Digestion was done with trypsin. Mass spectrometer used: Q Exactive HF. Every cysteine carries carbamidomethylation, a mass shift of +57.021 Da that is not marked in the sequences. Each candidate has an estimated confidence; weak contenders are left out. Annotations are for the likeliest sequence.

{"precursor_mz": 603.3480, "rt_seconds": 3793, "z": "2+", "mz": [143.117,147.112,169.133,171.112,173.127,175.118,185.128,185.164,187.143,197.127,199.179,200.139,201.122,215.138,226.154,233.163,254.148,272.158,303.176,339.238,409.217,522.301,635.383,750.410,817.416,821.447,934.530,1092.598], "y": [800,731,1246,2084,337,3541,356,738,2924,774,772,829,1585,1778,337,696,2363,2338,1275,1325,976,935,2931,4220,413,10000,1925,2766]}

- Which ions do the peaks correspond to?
  175.118 y1
409.217 y3
522.301 y4
635.383 y5
750.410 y6
821.447 y7
934.530 y8
1092.598 y10
171.112 b2
272.158 b3
254.148 b3-H2O
143.117 a2
185.128 int(IA)
187.143 int(TI-CO)
197.127 int(TI-H2O)
215.138 int(TI)

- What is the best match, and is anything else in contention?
  IGTIADLIAYR
Confidence: 99%

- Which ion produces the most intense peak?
  At m/z 821.447 the ion is y7, which denotes the last 7 residues (ADLIAYR), charge 1+.

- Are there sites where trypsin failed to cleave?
  Zero missed sites.

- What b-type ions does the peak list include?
  b2 and b3.

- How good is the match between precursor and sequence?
  Calculated m/z: 603.3481; error: -0.1 ppm.